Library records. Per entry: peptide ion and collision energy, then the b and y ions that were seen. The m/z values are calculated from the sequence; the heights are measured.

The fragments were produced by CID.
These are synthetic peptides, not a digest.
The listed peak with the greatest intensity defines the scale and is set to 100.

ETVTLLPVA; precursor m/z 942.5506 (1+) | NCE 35
    286.176 2.86% (y3)
    399.260 11.43% (y4)
    512.344 1.43% (y5)
    544.298 7.14% (b5)
    613.392 4.28% (y6)
    657.382 100.00% (b6)
    754.435 2.86% (b7)
    813.508 2.86% (y8)
    853.503 17.14% (b8)

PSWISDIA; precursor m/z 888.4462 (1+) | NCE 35
    371.171 7.00% (b3)
    484.255 14.00% (b4)
    518.282 2.00% (y5)
    571.287 8.00% (b5)
    686.314 64.01% (b6)
    704.361 5.00% (y6)
    799.398 100.00% (b7)

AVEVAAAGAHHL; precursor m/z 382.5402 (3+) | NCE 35
    171.113 8.00% (b2)
    374.198 3.00% (y8(2+))
    423.733 6.00% (y9(2+))
    488.254 100.00% (y10(2+))
    537.788 3.00% (y11(2+))

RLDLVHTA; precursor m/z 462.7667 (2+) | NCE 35
    191.103 15.38% (y2)
    328.162 15.38% (y3)
    367.719 84.62% (b6(2+))
    385.219 23.07% (b3)
    418.243 100.00% (b7(2+))
    427.230 23.07% (y4)
    540.314 7.69% (y5)
    597.372 69.24% (b5)
    734.431 30.76% (b6)

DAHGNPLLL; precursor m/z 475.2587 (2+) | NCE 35
    245.186 9.00% (y2)
    353.169 6.00% (b7(2+))
    409.711 100.00% (b8(2+))
    455.323 2.00% (y4)
    495.195 3.00% (b5)
    705.331 20.00% (b7)
    818.416 16.00% (b8)

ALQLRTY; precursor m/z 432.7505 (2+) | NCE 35
    182.081 34.01% (y1)
    185.128 35.01% (b2)
    276.661 1.00% (y4(2+))
    283.129 18.01% (y2)
    291.690 1.00% (b5(2+))
    313.187 32.01% (b3)
    340.690 93.02% (y5(2+))
    342.214 10.00% (b6(2+))
    397.232 18.99% (y6(2+))
    426.271 26.00% (b4)
    439.230 22.00% (y3)
    552.314 77.00% (y4)
    582.372 20.00% (b5)
    680.373 100.00% (y5)
    683.420 50.00% (b6)

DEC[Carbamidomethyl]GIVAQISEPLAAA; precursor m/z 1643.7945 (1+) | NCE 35
    571.309 2.22% (y6)
    575.213 6.67% (b5)
    658.341 4.44% (y7)
    674.281 11.11% (b6)
    745.319 22.22% (b7)
    771.425 8.89% (y8)
    873.377 48.88% (b8)
    899.483 13.33% (y9)
    970.520 24.44% (y10)
    986.461 100.00% (b9)
    1069.589 8.89% (y11)
    1073.493 20.00% (b10)
    1202.536 77.78% (b11)
    1239.694 2.22% (y13)
    1399.725 4.44% (y14)
    1412.673 13.33% (b13)
    1483.710 28.88% (b14)
    1528.768 4.44% (y15)
    1554.747 22.22% (b15)

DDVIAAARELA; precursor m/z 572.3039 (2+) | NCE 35
    203.139 2.00% (y2)
    330.130 10.00% (b3)
    332.182 3.00% (y3)
    406.717 2.00% (b8(2+))
    443.214 12.00% (b4)
    457.277 2.00% (y9(2+))
    471.238 23.00% (b9(2+))
    488.283 9.00% (y4)
    514.251 60.99% (b5)
    527.780 100.00% (b10(2+))
    559.320 11.00% (y5)
    585.288 6.00% (b6)
    630.357 13.00% (y6)
    656.325 7.00% (b7)
    701.394 24.00% (y7)
    812.426 9.00% (b8)
    814.478 11.00% (y8)
    941.469 58.01% (b9)
    1054.553 1.00% (b10)

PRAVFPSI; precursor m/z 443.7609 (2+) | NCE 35
    132.102 3.00% (y1)
    219.134 4.00% (y2)
    254.161 2.00% (b2)
    286.171 1.00% (b5(2+))
    316.187 68.02% (y3)
    325.198 1.00% (b3)
    334.698 37.99% (b6(2+))
    378.214 50.98% (b7(2+))
    424.267 24.00% (b4)
    463.255 18.01% (y4)
    571.335 100.00% (b5)
    755.420 23.00% (b7)